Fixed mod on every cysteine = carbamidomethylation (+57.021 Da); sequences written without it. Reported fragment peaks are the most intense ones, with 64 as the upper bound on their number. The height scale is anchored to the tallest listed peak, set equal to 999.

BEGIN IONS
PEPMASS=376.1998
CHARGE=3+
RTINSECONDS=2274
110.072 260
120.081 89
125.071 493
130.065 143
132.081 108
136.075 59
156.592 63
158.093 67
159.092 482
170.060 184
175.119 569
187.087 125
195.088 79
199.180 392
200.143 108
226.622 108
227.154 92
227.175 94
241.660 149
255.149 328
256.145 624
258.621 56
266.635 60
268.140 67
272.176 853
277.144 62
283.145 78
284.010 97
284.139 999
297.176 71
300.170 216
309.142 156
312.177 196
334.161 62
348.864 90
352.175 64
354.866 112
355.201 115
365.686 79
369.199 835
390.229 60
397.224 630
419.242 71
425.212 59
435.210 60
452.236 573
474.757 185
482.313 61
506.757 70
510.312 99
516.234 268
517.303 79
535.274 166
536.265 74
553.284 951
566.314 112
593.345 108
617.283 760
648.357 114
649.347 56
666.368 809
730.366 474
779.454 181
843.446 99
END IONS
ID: PWIITM(+15.99)GHR (0.99)
PTMs: oxidation on M6 | Elemental formula: C51H79N15O12S | Theoretical neutral mass: 1125.5753 Da | Bond coverage: 7 of 8 | From protein: Acid phosphatase type 7 (ACP7, Q6ZNF0) | Residues: 279-287 | Observed mass: 1125.578 Da
Labelled peaks:
ion	m/z
b2	284.14
y5-CH4SO	553.28
internal WI-CO	272.18
y3	369.20
y6-CH4SO	666.37
y5	617.28
b3	397.22
a2	256.15
y4-CH4SO	452.24
y1	175.12
immonium W	159.09
y6	730.37
internal II-CO	199.18
y4	516.23
immonium H	110.07
internal WI	300.17
y2	312.18
y7-CH4SO	779.45
y5++	309.14
precursor-CH4SO+++ isotope	355.20
precursor-CH4SO+++	354.87
b5-H2O	593.35
y4-CH4SO++	226.62
b4	510.31
y7	843.45
internal II	227.18
y6++	365.69
internal GH	195.09
y8-NH3++	506.76
y1-NH3	158.09
y3-NH3	352.18
y2++	156.59
y5-CH4SO++	277.14
a4	482.31
y4++	258.62

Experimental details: Species of origin: Homo sapiens. The enzyme used for digestion was trypsin. MS/MS fragmentation: HCD.